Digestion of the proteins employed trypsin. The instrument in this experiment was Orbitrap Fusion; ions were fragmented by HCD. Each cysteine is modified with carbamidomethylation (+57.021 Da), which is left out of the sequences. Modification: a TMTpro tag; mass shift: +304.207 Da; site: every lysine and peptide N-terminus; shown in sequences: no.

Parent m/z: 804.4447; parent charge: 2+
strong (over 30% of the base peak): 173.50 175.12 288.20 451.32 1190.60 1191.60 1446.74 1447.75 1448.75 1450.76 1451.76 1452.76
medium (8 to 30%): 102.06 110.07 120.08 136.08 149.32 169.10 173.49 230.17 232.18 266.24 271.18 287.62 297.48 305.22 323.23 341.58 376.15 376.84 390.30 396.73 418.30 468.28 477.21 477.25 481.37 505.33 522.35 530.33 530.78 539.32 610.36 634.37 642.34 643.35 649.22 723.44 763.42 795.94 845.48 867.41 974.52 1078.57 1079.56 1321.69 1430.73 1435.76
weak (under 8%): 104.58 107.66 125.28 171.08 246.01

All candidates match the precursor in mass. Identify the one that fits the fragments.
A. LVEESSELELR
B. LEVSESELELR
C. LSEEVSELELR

C, LSEEVSELELR.

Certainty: 99%
Peaks accounted for:
175.12	y1
288.20	y2
530.33	y4
845.48	y7
974.52	y8
1190.60	y10
418.30	b1
505.33	b2
634.37	b3
763.42	b4
1078.57	b7
271.18	y2-NH3
642.34	y5-NH3
390.30	a1
795.94	prec-NH3²⁺
102.06	imm E
305.22	whole tag
1079.56	b7 13C
1191.60	y10 13C